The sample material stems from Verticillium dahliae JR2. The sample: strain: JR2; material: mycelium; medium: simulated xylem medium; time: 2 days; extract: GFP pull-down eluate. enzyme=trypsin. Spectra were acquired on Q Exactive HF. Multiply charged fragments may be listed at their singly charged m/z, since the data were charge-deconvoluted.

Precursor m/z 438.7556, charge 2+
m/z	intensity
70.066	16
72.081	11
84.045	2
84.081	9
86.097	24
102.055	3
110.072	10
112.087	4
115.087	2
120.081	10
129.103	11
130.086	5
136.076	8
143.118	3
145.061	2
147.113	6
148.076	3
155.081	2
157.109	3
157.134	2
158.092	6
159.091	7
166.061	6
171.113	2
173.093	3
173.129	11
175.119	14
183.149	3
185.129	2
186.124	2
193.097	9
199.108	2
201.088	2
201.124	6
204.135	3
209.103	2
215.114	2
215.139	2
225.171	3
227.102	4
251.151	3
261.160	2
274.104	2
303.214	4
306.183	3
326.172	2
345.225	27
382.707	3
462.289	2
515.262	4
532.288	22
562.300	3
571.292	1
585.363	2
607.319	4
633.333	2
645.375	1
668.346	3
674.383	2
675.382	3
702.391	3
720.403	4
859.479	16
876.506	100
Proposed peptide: RIFDLGR [0.98]
PTMs: none; Elemental formula: C39H65N13O10; Monoisotopic mass: 875.4977 Da; Explained intensity: 51%; Source protein: Uncharacterized protein (BJF96_g7221, A0A2J8BXG0); Residues: 32-38; Protein's organism: Verticillium dahliae; Precursor neutral mass: 875.497 Da
Annotation: 876.51 [prec], 345.23 [y3], 86.10 [imm L/I], 532.29 [b4], 175.12 [y1], 120.08 [imm F], 158.09 [y1-NH3], 607.32 [y5], 112.09 [imm R-NH3], 515.26 [b4-NH3], 720.40 [y6], 157.11 [y1-H2O], 702.39 [b6], 215.11 [y2-NH3], 645.38 [b5]